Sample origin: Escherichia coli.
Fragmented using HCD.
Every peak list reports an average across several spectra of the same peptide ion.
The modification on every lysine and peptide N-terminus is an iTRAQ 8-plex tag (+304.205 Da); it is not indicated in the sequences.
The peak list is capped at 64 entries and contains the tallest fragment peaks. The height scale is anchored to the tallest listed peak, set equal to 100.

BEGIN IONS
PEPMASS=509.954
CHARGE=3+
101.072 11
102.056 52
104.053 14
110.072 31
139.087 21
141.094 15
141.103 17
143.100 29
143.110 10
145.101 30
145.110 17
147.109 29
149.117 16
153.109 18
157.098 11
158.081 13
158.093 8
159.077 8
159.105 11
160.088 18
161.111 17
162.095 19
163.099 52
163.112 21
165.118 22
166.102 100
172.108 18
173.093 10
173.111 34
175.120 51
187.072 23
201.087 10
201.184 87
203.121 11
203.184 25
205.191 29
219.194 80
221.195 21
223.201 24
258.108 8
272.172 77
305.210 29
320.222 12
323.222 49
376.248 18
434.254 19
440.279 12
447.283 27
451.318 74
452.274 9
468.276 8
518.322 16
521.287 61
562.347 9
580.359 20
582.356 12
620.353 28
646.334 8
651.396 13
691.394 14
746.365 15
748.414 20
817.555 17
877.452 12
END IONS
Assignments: 102.056 (Imm-E), 305.210 (cleaved tag), 451.318 (y1), 521.287 (b2), 562.347 (y2-H2O), 580.359 (y2), 620.353 (b3), 651.396 (y3), 691.394 (b4), 748.414 (b5), 877.452 (b6)
Ranking: {"TDVAGEAEK": "near certain, 99%"}
Chemical formula: C51[13C]14H110N16[15N]2O23 | Calculated monoisotopic mass: 1526.8402 Da | Matched intensity: 21% | Protein match: Zinc chaperone YjiA (yjiA, P24203) | Protein's organism: Escherichia coli | Stretches of unproven order: T1-D2